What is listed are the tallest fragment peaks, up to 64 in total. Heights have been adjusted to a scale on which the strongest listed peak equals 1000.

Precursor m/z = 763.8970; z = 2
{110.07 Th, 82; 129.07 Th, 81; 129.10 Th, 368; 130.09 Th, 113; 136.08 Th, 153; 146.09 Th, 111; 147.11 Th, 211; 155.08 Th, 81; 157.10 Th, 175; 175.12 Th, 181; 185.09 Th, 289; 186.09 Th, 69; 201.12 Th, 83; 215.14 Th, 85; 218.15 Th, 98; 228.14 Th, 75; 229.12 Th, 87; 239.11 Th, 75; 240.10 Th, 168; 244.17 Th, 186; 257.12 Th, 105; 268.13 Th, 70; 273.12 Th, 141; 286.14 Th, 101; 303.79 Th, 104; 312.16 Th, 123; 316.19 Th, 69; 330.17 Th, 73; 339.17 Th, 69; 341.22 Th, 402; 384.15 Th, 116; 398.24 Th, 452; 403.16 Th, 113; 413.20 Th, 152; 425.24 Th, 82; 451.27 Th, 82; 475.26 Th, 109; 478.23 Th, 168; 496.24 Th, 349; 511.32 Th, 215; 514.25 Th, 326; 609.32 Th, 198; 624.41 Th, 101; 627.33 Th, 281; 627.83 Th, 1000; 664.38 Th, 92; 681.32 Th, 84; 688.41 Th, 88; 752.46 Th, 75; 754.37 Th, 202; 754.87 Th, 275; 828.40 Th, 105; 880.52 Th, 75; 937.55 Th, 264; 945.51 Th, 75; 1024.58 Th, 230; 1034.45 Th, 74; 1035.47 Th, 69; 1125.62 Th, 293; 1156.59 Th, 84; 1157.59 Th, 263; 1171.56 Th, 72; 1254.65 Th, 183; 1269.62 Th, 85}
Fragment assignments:
147.11 → y(1)+ +K
244.17 → y(2)+ +P
341.22 → y(3)+ +P
398.24 → y(4)+ +G
511.32 → y(5)+ +L
624.41 → y(6)+ +I
752.46 → y(7)+ +Q
880.52 → y(8)+ +Q
937.55 → y(9)+ +G
1024.58 → y(10)+ +S
1125.62 → y(11)+ +T
1254.65 → y(12)+ +E
129.07 → b(2)+ +AG
186.09 → b(3)+ +G
273.12 → b(4)+ +S
129.10 → y(1)-H2O+
130.09 → y(1)-NH3+
384.15 → b(5)-H2O+
155.08 → int(GP)
257.12 → int(QQ)
Call: AGGSETSGQQILGPPK [very high, 99%]
Formula: C64H107N19O24
Backbone bonds with an ion: 14 of 15
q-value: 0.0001
Protein match: NSFL1 cofactor p47-like (LOC116308623, A0A6P8JB93)
Precursor neutral mass: 1525.779 Da
Cleavage: one end was not made by the enzyme

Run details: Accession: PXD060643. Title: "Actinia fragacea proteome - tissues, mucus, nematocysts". The sample was sourced from Actinia fragacea. Conditions of this sample: extract: SDT buffer protein extract, trypsin digest. enzyme=trypsin. Acquisition details: instrument Q Exactive HF, fragmentation HCD.